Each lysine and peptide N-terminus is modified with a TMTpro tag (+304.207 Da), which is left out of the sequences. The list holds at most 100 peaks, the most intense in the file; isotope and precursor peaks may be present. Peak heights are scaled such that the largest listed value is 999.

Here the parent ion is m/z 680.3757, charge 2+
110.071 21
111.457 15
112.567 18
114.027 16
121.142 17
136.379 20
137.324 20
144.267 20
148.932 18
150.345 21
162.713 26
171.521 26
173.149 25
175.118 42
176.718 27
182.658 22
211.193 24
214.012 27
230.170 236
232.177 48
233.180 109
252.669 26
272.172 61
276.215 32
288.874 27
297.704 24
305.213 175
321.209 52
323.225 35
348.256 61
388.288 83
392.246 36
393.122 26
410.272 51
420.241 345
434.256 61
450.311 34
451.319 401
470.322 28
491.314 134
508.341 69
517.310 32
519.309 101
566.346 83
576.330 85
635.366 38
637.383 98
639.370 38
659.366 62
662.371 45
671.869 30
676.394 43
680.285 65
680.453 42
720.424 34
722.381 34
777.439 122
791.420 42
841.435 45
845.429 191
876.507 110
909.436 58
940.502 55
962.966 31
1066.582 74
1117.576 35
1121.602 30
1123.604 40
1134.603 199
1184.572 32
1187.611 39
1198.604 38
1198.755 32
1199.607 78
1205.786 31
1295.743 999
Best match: DVGM[Oxidation]ADK
Match confidence: secure, 99%
PTMs: oxidation on M4
Formula: C45[13C]14H100N10[15N]4O19S
Error: +0.6 ppm
Share of listed intensity explained: 38%
Cleavages seen: 6 of 6
Taxon: Mus musculus
Observed mass: 1358.737 Da
Order not fixed by the main ion series: none
What each peak is: cleaved tag = 305.21; a1 = 392.25; b1 = 420.24; y1 = 451.32; a2 = 491.31; b2 = 519.31; y2 = 566.35; b3 = 576.33; y3 = 637.38; b4-CH4SO = 659.37; y4-CH4SO = 720.42; y5-CH4SO = 777.44; y5 = 841.44; b6-CH4SO = 845.43; y6-CH4SO = 876.51; b6 = 909.44; y6 = 940.50

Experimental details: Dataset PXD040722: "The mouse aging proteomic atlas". organism=Mus musculus. Sample conditions: strain: C57BL/6J; genotype: wild type; mixed in run: ages 6, 15, 24 and 30 months. Proteins were cut into peptides with trypsin. Note that the instrument was Orbitrap Fusion Lumos.